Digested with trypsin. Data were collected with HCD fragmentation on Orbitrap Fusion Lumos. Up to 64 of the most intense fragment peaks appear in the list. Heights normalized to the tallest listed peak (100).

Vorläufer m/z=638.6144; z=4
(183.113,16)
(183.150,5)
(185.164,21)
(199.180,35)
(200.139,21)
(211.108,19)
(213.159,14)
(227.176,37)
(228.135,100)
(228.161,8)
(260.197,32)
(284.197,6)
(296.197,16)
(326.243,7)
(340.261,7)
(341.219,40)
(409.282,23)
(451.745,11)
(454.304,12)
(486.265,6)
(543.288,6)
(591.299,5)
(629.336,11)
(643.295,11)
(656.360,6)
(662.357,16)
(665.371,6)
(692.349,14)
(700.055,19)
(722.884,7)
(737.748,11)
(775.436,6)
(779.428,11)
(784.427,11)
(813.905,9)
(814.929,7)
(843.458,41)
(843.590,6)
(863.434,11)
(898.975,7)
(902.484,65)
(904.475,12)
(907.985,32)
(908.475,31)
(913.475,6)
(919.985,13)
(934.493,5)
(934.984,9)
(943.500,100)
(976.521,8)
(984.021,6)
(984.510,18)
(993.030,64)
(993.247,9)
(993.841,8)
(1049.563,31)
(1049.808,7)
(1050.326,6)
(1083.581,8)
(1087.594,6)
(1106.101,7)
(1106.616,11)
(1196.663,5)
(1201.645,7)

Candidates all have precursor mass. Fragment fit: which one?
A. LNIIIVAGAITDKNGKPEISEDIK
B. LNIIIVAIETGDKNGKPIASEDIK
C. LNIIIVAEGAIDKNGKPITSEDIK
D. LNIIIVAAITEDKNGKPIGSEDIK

C. Ion matches (b and y): 15 for A, 15 for B, 23 for C and 15 for D.

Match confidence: 99%
Labelled peaks:
260.197 y(2) +IK
591.299 y(5) +SED
692.349 y(6) +T
902.484 y(8) +PI
451.745 y(8)^2
1087.594 y(10) +GK
1201.645 y(11) +N
665.371 y(12)^2 +K
722.884 y(13)^2 +D
779.428 y(14)^2 +I
843.458 y(16)^2 +GA
907.985 y(17)^2 +E
943.500 y(18)^2 +A
629.336 y(18)^3
993.030 y(19)^2 +V
662.357 y(19)^3
1049.563 y(20)^2 +I
700.055 y(20)^3
737.748 y(21)^3 +I
775.436 y(22)^3 +I
228.135 b(2) +LN
341.219 b(3) +I
454.304 b(4) +I
656.360 y(12)-H2O^2
898.975 y(17)-H2O^2
934.493 y(18)-H2O^2
934.984 y(18)-NH3^2
984.021 y(19)-H2O^2
984.510 y(19)-NH3^2
211.108 b(2)-NH3
200.139 a(2)
185.164 internal IV-CO
199.180 internal II-CO
213.159 internal IV
227.176 internal II
284.197 internal IVA
326.243 internal IIV
340.261 internal III
643.295 internal PITSED